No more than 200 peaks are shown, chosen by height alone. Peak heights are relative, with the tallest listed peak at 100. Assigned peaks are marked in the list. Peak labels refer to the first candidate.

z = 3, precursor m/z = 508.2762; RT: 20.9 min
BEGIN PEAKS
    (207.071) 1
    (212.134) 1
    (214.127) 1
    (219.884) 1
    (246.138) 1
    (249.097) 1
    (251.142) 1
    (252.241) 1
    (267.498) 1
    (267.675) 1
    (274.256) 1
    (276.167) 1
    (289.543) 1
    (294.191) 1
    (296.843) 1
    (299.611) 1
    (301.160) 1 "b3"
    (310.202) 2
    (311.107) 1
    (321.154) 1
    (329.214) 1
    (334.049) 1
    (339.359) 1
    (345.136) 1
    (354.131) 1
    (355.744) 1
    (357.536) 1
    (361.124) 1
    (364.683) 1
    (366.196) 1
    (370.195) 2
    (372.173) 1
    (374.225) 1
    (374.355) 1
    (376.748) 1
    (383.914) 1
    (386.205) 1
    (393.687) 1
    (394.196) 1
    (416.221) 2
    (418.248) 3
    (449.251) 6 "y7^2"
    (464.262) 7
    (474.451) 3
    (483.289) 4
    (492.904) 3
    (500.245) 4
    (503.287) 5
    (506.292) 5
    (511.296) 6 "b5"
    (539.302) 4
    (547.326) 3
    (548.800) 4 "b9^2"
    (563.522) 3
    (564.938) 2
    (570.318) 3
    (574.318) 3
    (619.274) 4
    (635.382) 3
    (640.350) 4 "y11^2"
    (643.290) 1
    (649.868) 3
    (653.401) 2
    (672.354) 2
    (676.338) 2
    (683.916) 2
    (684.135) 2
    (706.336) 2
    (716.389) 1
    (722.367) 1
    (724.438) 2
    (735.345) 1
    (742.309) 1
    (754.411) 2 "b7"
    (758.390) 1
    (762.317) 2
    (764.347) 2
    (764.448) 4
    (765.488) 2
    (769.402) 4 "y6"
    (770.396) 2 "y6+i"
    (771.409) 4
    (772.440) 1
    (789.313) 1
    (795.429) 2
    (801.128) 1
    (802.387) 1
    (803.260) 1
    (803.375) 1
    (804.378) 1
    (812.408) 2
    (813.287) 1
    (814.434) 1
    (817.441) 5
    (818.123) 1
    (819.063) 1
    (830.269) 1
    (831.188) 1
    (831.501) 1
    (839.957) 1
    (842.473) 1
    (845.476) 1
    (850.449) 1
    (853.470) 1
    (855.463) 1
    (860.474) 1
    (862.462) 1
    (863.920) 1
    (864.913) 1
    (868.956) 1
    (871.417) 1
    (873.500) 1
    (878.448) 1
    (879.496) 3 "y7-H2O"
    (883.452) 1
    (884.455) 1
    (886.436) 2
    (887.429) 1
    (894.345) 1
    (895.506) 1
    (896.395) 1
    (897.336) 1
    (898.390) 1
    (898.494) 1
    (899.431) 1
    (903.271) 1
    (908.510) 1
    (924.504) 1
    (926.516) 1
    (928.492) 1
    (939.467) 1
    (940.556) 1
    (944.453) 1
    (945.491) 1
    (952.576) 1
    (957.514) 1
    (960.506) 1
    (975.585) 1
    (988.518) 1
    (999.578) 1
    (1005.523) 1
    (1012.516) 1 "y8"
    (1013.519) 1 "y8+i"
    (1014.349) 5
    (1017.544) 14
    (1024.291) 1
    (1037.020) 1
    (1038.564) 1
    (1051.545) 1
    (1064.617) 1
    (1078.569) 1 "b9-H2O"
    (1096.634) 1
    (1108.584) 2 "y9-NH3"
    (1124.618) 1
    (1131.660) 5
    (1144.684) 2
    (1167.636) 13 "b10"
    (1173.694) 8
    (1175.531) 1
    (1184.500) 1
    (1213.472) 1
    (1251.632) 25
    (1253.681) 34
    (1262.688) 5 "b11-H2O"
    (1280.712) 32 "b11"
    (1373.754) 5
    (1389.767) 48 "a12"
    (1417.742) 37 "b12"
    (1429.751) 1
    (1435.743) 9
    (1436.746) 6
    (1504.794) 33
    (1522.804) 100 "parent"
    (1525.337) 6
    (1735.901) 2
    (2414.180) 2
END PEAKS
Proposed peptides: {"SRGPLDKWRALHS": 0.99}
Mass error: -6.3 ppm; Order taken from the database: S1-R2, P4-L5, W8-R9

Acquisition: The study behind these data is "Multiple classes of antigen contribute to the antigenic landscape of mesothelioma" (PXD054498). Origin (species): Homo sapiens. Sample details: material: pleural effusion cells; clinical group: epithelioid malignant pleural mesothelioma; extract: HLA class I peptides (W6/32 immunoprecipitation). The experiment did not involve protease digestion of the sample. The data come from Bruker Daltonics timsTOF series.